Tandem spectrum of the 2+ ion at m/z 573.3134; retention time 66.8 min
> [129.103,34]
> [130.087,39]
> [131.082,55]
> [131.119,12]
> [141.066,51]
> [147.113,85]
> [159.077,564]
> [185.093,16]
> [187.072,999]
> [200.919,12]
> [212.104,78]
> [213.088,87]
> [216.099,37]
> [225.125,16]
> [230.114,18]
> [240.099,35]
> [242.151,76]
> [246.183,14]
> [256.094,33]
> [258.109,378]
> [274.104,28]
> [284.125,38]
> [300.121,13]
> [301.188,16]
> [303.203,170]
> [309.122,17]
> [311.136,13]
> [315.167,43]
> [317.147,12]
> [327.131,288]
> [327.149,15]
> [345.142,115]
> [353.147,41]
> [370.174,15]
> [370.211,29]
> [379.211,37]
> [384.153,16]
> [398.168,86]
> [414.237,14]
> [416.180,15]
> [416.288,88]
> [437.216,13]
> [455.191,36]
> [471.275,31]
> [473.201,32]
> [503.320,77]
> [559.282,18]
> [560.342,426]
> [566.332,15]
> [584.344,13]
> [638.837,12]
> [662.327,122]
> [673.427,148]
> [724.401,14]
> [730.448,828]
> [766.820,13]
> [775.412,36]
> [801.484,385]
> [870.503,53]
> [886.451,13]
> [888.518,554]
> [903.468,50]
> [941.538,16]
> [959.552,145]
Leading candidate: DAASAGLGSIGVK
Certainty: 99%
Could also be: none
Molecular formula: C48H84N14O18 | Theoretical neutral mass: 1144.6088 Da | Explained intensity: 86% | Bond coverage: 11 of 12 | Source protein: Splicing factor, arginine/serine-rich 19 (SCAF1, Q9H7N4) | Protein's organism: Homo sapiens | Neutral mass: 1144.612 Da | Order taken from the database: D1-A2
Labelled peaks:
- b2, 187.07
- y8, 730.45
- a2, 159.08
- y10, 888.52
- y6, 560.34
- y9, 801.48
- b3, 258.11
- b4-H2O, 327.13
- y3, 303.20
- y7, 673.43
- y11, 959.55
- b4, 345.14
- y4, 416.29
- b5-H2O, 398.17
- y1, 147.11
- y5, 503.32
- int. AGL, 242.15
- y10-H2O, 870.50
- int. GLGS, 315.17
- y1-NH3, 130.09
- int. SAG, 216.10
- b6-H2O, 455.19
- b3-H2O, 240.10
- y1-H2O, 129.10
- b6, 473.20
- y11-H2O²⁺, 471.28
- a3, 230.11
- y11-H2O, 941.54
- b5, 416.18
- y2, 246.18
- a4, 317.15

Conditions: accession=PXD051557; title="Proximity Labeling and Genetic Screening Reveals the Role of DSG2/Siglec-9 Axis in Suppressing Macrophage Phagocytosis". The sample was sourced from Homo sapiens. The sample: strain: A375 melanoma cell line; material: cells; extract: streptavidin enrichment of biotinylated proteins. Peptides were produced with trypsin as the protease. Which instrument and fragmentation? Q Exactive and HCD.